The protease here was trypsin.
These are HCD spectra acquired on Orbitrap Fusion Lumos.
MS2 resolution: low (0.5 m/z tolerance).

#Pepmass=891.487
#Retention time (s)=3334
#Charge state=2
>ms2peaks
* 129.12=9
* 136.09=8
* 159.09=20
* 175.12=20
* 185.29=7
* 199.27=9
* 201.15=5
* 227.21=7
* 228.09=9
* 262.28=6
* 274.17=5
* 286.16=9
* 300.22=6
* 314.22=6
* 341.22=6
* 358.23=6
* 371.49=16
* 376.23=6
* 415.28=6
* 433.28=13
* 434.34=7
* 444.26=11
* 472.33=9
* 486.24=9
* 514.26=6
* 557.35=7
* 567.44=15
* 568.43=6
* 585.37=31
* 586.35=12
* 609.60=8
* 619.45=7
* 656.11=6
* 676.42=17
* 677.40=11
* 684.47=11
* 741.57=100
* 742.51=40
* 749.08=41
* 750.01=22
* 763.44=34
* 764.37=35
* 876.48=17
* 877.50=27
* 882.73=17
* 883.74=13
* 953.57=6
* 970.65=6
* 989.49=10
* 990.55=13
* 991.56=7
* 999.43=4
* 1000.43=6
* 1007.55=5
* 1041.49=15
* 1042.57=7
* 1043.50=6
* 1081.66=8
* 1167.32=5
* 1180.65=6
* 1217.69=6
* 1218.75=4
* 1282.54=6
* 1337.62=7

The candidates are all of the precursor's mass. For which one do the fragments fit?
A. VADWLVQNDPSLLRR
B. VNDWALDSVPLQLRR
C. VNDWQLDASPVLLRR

Candidate A, VADWLVQNDPSLLRR.

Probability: 0.99
Ion assignments:
mz,ion
159.09,imm. W
175.12,y1
286.16,b3
314.22,y2-17
444.26,y3 or a4
472.33,b4
486.24,y8(2+)
567.44,b5-18
568.43,b5-18 M+1
585.37,b5
586.35,b5 M+1
684.47,b6
741.57,y6
742.51,y6 M+1
749.08,y12(2+)
882.73,precursor-18(2+)
953.57,y8-17
970.65,y8
1041.49,b9
1042.57,b9 M+1
1081.66,y9-17
1180.65,y10-17